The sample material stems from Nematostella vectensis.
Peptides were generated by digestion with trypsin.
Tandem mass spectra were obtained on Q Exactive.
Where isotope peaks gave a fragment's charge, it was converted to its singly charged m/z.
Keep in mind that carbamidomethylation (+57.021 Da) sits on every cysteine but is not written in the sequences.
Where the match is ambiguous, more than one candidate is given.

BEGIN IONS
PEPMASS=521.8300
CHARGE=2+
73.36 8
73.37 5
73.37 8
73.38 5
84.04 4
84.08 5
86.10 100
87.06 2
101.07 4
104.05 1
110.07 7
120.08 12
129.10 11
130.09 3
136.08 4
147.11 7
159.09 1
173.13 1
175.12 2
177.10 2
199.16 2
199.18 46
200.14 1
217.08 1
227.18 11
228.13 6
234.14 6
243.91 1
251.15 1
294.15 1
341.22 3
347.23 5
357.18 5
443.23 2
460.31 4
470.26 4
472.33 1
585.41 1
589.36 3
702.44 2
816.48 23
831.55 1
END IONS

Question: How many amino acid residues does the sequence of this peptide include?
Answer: 9 residues.

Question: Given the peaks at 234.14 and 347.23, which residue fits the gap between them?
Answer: The spacing of 113.09 matches leucine or isoleucine (L/I), whose residue mass is 113.08.

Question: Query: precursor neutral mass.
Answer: 1041.645 Da, from (m/z − 1.00728) × 2.

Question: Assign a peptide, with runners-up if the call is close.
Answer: IINLEILSK (0.99)

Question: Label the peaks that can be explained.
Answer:
Imm-E-18 84.04
Imm-K-17 84.08
Imm-L/I 86.10
Imm-N 87.06
y1-18 129.10
y1-17 130.09
y1 147.11
a2 199.18
IN-28 internal 200.14
b2 227.18
IN internal 228.13
y2 234.14
b3 341.22
y3 347.23
NLE internal 357.18
y4 460.31
INLE internal 470.26
y6 702.44
y7 816.48

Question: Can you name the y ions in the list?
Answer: y1, y2, y3, y4, y6 and y7.

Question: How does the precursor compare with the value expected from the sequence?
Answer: The calculated m/z is 521.8290, so the error is +2.0 ppm.

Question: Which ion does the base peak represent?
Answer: The peak at m/z 86.10 is the ion Imm-L/I, which here means the immonium ion of leucine or isoleucine.